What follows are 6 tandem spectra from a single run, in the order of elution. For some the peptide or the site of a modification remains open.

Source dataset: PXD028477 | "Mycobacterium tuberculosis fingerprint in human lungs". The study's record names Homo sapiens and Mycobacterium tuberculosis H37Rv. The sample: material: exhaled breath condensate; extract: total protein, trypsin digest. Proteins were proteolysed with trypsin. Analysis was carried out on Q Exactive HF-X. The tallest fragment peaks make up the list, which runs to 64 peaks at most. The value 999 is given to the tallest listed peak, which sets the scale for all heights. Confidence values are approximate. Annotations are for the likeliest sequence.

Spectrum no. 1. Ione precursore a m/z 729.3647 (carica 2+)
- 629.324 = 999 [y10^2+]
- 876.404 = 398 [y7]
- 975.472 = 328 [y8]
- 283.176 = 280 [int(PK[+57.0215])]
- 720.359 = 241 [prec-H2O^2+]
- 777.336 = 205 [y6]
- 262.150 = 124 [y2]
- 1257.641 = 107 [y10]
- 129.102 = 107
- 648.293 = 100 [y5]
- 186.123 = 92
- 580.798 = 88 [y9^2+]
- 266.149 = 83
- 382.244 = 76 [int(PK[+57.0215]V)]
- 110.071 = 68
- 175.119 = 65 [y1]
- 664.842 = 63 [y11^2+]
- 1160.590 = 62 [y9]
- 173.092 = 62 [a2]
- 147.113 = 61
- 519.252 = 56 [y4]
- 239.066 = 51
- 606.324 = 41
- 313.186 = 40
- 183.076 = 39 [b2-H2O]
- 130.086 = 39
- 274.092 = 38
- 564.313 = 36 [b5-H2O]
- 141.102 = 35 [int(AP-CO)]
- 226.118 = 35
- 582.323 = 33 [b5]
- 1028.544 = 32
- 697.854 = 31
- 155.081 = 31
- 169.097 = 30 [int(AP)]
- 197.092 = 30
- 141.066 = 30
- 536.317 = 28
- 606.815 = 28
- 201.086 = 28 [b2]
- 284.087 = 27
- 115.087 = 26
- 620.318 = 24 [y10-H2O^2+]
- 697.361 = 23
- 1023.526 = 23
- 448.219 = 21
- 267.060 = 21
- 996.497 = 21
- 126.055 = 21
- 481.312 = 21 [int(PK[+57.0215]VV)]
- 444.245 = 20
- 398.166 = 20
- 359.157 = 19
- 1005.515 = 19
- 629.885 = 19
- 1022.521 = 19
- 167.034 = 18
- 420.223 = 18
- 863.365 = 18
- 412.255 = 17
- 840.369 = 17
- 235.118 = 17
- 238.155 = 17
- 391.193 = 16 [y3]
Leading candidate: EAPK[+57.0215]VVEEQESR (prob. 90%)

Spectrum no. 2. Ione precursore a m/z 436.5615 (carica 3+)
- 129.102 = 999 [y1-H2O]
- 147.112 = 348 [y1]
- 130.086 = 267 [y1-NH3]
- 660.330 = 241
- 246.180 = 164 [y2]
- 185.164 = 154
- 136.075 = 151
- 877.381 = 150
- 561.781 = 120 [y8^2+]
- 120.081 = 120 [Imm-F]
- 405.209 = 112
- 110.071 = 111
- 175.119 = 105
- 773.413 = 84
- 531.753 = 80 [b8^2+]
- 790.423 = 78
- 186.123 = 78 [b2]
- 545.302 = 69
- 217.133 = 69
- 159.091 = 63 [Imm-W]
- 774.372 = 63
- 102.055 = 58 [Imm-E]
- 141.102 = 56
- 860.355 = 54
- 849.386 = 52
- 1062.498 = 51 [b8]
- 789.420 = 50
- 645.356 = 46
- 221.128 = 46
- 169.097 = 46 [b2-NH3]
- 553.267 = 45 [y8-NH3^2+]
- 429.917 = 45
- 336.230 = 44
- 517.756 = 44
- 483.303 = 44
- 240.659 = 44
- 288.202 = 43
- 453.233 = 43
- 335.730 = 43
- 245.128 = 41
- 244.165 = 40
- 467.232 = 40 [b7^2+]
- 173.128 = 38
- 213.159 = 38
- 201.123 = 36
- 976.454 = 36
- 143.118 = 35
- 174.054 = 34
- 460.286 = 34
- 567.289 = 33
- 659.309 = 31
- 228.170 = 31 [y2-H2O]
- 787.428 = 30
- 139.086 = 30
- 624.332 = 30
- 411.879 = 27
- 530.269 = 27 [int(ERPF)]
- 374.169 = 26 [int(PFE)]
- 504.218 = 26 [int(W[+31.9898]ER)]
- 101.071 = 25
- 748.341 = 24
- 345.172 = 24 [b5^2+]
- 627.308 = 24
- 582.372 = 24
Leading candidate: GKW[+31.9898]ERPFEVK (prob. 85%); or anything else (prob. 15%)

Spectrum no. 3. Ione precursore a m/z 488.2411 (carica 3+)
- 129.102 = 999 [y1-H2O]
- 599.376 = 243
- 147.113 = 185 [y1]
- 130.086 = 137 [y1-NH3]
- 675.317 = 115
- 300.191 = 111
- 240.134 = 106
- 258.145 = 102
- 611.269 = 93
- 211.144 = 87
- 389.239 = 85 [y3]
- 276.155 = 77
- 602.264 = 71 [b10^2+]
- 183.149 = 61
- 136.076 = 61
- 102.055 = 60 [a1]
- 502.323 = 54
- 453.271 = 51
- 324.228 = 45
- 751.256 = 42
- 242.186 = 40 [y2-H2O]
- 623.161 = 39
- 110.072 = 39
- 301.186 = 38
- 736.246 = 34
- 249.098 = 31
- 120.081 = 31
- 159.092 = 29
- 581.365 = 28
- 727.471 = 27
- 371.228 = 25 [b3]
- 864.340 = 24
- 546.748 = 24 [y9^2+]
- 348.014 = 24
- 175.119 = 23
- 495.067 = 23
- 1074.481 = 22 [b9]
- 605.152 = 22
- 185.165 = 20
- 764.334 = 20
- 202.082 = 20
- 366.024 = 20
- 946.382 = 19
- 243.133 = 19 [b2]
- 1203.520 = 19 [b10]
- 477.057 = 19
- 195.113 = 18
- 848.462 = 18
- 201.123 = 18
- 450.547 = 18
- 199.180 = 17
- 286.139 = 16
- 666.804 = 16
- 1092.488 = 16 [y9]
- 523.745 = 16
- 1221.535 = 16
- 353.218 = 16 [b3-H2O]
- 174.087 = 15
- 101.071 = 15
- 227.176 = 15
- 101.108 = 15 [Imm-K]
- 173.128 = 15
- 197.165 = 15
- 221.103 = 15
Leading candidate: ELKC[+57.0215]GDLEEELK (prob. 65%); or anything else (prob. 35%)

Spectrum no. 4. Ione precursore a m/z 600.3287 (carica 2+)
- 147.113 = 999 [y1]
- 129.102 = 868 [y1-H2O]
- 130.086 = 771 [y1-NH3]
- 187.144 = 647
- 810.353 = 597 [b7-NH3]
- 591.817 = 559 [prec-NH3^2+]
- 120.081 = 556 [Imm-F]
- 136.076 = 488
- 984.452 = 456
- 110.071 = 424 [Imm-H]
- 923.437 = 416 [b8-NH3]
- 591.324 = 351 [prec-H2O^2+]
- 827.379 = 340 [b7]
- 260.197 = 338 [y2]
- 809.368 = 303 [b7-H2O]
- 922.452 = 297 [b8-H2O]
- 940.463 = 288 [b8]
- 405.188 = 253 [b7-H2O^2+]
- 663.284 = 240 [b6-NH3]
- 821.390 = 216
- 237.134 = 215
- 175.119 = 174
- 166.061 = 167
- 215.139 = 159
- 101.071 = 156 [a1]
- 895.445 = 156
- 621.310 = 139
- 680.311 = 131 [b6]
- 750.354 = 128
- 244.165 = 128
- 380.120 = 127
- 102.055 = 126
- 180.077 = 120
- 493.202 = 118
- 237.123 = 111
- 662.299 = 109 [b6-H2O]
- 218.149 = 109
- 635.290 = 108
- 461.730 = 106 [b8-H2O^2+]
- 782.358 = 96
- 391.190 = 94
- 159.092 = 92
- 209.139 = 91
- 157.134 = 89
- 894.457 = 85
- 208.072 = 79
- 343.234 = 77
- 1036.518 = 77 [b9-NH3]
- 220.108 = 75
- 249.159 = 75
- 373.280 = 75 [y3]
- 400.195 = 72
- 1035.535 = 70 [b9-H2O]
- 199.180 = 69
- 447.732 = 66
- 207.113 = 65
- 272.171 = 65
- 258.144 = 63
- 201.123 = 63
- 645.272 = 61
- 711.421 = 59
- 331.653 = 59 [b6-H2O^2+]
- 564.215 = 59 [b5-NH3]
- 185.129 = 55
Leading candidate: QGH[+57.0215]NSVFLIK (prob. 35%); or anything else (prob. 65%)

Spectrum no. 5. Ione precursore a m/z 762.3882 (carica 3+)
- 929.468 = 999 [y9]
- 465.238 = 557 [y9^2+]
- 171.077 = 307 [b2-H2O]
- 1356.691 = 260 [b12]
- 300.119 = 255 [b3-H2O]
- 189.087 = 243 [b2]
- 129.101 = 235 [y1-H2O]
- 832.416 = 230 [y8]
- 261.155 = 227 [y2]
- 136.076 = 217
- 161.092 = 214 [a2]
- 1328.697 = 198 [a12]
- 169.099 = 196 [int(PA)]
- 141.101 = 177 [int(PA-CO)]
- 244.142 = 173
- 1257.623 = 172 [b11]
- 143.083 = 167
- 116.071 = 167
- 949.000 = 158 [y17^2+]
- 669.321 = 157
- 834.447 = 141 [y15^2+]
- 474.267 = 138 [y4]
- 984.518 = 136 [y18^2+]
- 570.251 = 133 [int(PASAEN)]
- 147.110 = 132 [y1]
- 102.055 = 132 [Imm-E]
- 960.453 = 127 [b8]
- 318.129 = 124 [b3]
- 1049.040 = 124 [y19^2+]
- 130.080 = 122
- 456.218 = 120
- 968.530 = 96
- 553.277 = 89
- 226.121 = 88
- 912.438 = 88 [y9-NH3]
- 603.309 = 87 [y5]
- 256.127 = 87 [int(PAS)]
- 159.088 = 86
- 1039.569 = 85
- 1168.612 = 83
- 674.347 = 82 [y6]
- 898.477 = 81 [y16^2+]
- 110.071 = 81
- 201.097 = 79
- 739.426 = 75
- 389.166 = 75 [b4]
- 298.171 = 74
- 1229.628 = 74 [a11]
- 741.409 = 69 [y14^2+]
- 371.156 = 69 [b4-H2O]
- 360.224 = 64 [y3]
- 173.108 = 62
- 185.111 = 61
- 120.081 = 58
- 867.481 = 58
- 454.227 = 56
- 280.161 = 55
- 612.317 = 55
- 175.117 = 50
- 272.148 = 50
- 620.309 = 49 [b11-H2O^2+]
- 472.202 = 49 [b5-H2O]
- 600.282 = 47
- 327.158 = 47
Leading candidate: STEATQWRPSLVPASAENVNK (prob. 99%)

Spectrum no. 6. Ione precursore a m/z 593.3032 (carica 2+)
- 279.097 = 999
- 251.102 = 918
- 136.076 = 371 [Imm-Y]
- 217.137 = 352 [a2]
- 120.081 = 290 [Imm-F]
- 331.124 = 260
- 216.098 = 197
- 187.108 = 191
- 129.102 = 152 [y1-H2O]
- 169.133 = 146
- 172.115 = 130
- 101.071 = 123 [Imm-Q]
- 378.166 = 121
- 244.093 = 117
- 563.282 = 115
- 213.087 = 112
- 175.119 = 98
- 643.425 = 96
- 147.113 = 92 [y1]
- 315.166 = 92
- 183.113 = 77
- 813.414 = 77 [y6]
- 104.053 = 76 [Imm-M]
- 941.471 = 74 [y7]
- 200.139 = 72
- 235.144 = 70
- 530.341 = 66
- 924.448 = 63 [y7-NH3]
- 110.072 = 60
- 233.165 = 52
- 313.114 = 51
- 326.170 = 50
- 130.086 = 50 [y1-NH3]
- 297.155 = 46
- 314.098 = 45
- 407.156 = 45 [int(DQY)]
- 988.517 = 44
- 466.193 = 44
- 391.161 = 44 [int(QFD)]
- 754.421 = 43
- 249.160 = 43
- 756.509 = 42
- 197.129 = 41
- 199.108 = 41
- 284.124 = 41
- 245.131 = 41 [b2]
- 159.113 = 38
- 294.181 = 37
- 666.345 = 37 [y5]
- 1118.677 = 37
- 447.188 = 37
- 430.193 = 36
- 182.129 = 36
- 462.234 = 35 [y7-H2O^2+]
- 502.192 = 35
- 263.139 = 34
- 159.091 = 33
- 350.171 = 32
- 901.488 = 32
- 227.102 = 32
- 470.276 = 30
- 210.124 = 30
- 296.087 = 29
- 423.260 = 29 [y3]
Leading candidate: MIQFDQYIK (prob. 80%); or anything else (prob. 20%)